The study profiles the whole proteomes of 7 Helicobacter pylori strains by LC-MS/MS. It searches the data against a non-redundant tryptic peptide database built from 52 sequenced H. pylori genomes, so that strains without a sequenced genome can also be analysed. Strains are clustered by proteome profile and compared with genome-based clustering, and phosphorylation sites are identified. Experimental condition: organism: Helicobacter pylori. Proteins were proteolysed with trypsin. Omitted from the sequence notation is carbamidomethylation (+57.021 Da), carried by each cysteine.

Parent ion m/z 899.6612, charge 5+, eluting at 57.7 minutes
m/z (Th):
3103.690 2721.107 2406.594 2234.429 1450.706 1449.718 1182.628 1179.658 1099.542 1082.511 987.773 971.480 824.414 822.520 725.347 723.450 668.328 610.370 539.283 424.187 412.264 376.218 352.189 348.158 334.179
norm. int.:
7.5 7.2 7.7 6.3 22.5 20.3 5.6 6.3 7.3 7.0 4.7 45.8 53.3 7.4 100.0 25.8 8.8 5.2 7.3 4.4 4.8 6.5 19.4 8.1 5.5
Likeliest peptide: VRVPTIVNQDGFLCSHTVQNVRPLSDEVAYQFVGEYQTK [tentative, 60%] / anything else [tentative, 40%]
Observed mass: 4493.270 Da
Peak identities:
376.218  y3+ +QTK
539.283  y4+ +Y
668.328  y5+ +E
725.347  y6+ +G
824.414  y7+ +V
971.480  y8+ +F
1099.542  y9+ +Q
1179.658  b11+
1082.511  y9-NH3+
334.179  VAY internal